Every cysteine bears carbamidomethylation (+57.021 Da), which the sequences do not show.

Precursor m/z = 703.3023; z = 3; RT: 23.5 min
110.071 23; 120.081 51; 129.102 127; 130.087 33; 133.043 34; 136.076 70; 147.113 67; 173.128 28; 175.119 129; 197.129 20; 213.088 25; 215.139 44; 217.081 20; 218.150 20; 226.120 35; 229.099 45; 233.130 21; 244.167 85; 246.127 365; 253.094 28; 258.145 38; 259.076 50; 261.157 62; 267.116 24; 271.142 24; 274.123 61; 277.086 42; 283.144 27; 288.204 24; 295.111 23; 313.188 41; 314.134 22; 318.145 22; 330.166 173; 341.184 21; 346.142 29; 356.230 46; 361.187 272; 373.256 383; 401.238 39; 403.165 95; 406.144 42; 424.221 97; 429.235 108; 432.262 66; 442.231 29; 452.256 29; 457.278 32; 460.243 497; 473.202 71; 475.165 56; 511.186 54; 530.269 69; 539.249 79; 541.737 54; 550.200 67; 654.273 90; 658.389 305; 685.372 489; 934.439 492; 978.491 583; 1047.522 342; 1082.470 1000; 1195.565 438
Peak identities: 1082.47 = y9; 1195.57 = y10; 246.13 = a2; 330.17 = internal-SEI; 129.10 = y1-H2O; 424.22 = y3; 403.17 = b3; 654.27 = y5; 539.25 = y4; 473.20 = internal-DNKD; 136.08 = immonium Y; 550.20 = b4; 147.11 = y1; 261.16 = y2; 274.12 = b2; 541.74 = y9++; 511.19 = internal-EM[Oxidation]FS; 120.08 = immonium F; 133.04 = a1; 130.09 = y1-NH3
What it could be: {"CLEM[Oxidation]FSEIADNKDDYNK": 0.99}
Mods: oxidation on M4
Molecular formula: C88H134N22O34S2
Precursor mass error: -1.1 ppm
Cleavages seen: 10 of 16
Observed mass: 2106.885 Da
Residues the ladder does not order: C1-L2, F5-E7, A9-K12

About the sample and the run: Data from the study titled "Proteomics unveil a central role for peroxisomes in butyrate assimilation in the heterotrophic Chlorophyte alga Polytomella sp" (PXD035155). The specimen is from Polytomella sp. SAG 198.80. Sample conditions: strain: SAG 198.80; material: cells; medium: HBP medium with butyrate (1 gC/L); time: exponential growth phase. Proteins were cut into peptides with trypsin. Run on Q Exactive HF.